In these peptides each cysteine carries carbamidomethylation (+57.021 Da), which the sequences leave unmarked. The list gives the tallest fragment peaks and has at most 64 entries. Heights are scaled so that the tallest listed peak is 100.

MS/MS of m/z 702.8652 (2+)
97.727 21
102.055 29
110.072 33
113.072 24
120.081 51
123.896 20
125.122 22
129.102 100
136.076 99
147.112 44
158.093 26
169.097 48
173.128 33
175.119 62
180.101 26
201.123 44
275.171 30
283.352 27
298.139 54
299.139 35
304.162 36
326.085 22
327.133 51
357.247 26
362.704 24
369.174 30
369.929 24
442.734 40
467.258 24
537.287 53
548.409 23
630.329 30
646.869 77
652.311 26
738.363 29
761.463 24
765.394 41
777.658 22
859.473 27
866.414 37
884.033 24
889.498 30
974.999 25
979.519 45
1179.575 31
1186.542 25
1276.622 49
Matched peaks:
175.119 → y1 +R
738.363 → y6
866.414 → y7 +Q
979.519 → y8 +L
1179.575 → y10 +AE
1276.622 → y11 +P
158.093 → y1-17
102.055 → imm(E)
120.081 → imm(F)
Top candidate: KPAELQMVEFGR [fairly high]; or YYVTIIDAPGHR [very low]
Modifications: none; Monoisotopic mass: 1403.7231 Da; Measured neutral mass: 1403.716 Da

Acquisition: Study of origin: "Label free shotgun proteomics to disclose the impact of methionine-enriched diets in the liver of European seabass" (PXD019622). Material from Dicentrarchus labrax was analysed. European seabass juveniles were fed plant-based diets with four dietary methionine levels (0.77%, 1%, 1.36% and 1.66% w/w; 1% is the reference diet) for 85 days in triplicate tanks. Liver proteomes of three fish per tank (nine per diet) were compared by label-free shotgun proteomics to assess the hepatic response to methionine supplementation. Digest: trypsin. Acquisition was done on Q Exactive.